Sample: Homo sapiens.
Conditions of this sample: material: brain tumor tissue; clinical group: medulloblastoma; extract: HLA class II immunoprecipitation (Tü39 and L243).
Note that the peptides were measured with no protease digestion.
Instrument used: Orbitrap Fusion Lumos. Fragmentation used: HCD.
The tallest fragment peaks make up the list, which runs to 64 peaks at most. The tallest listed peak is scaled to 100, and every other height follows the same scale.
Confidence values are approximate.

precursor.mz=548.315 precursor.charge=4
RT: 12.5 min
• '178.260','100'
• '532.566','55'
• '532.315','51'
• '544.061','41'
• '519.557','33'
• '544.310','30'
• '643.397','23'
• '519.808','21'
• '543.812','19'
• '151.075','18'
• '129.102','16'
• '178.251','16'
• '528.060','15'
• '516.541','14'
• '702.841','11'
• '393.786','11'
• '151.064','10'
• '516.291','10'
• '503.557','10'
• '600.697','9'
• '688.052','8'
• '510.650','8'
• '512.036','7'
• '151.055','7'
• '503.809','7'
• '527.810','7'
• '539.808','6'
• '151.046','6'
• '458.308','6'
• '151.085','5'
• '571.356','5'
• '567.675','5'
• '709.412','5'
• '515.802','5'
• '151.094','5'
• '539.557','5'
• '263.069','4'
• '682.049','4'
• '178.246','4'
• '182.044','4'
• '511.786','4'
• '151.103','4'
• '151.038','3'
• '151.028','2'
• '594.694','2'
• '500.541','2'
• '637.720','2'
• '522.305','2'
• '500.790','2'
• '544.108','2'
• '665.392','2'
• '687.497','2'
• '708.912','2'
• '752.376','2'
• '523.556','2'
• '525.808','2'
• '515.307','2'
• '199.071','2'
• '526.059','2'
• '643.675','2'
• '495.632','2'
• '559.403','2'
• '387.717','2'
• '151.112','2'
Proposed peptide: DM(+15.99)KVRKSSTPEEVKKRKK, probability 0.99
Modified residues: oxidation on M2 | Molecular formula: C92H168N30O29S | Bonds covered: 12 of 17 | Residues the ladder does not order: R5-K6, S8-T9, P10-E11, K15-K17
Assigned peaks:
• '178.260','100' ?
• '532.566','55' prec-CH4SO++++ M+1
• '532.315','51' prec-CH4SO++++
• '544.061','41' prec-NH3++++
• '519.557','33' y17++++
• '544.310','30' prec-NH3++++ M+1
• '643.397','23' y16+++
• '519.808','21' y17++++ M+1
• '543.812','19' prec-H2O++++
• '151.075','18' ?
• '129.102','16' y1-H2O
• '178.251','16' ?
• '528.060','15' ?
• '516.541','14' ?
• '702.841','11' b12++
• '393.786','11' y6++
• '151.064','10' ?
• '516.291','10' ?
• '503.557','10' ?
• '600.697','9' y15+++
• '688.052','8' ?
• '510.650','8' ?
• '512.036','7' ?
• '151.055','7' ?
• '503.809','7' ?
• '527.810','7' ?
• '539.808','6' ?
• '151.046','6' ?
• '458.308','6' y7++
• '151.085','5' ?
• '571.356','5' y9++
• '567.675','5' y14+++
• '709.412','5' ?
• '515.802','5' ?
• '151.094','5' ?
• '539.557','5' ?
• '263.069','4' b2
• '682.049','4' b17+++
• '178.246','4' ?
• '182.044','4' ?
• '511.786','4' ?
• '151.103','4' ?
• '151.038','3' ?
• '151.028','2' ?
• '594.694','2' ?
• '500.541','2' ?
• '637.720','2' ?
• '522.305','2' ?
• '500.790','2' ?
• '544.108','2' ?
• '665.392','2' y11++
• '687.497','2' y5
• '708.912','2' y12++
• '752.376','2' b13++
• '523.556','2' ?
• '525.808','2' ?
• '515.307','2' ?
• '199.071','2' b2-CH4SO
• '526.059','2' ?
• '643.675','2' ?
• '495.632','2' ?
• '559.403','2' y4
• '387.717','2' b6++
• '151.112','2' ?